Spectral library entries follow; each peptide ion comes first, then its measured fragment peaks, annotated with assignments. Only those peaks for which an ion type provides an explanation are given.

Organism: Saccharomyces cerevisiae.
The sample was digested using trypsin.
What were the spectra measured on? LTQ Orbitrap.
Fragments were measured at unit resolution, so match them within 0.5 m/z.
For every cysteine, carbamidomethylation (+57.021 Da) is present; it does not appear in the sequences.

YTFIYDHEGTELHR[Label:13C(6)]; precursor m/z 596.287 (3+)
[237.21:4] (a2)
[265.12:4] (b2)
[493.02:4] (y8²⁺)
[550.41:3] (y9²⁺)
[560.51:2] (y4)
[631.90:17] (y10²⁺)
[688.47:17] (y11²⁺ or b5)
[762.14:100] (y12²⁺)
[812.46:8] (y13²⁺)
Match confidence: firm, 99%

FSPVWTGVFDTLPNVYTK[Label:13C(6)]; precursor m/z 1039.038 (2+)
[516.29:6] (y4)
[700.34:23] (b6-H2O)
[709.37:8] (y6-H2O)
[823.94:7] (y14²⁺)
[840.37:30] (y7)
[846.43:6] (a8)
[856.56:19] (b8-H2O)
[874.42:21] (b8)
[875.44:15] (b8+i)
[922.02:78] (y16²⁺)
[941.50:22] (y8)
[1021.48:100] (b9)
[1022.63:25] (b9+i)
[1056.61:27] (y9)
[1057.46:7] (y9+i)
[1136.53:12] (b10)
[1203.65:51] (y10)
[1204.67:15] (y10+i)
[1219.62:8] (b11-H2O)
[1237.50:20] (b11)
[1359.72:52] (y12)
[1360.75:11] (y12+i)
[1460.73:31] (y13)
[1461.85:10] (y13+i)
[1646.91:30] (y14)
[1647.92:6] (y14+i)
Match confidence: firm, 98%

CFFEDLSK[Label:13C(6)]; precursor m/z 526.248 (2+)
[280.13:30] (a2)
[308.18:18] (b2)
[353.28:7] (y3)
[372.76:4] (y6²⁺)
[455.23:11] (b3)
[456.23:2] (b3+i)
[517.35:100] (precursor-H2O²⁺)
[597.31:21] (y5)
[598.41:3] (y5+i)
[681.30:3] (b5-H2O)
[699.29:4] (b5)
[744.36:94] (y6)
[745.46:10] (y6+i)
[891.56:3] (y7)
Match confidence: firm, 99%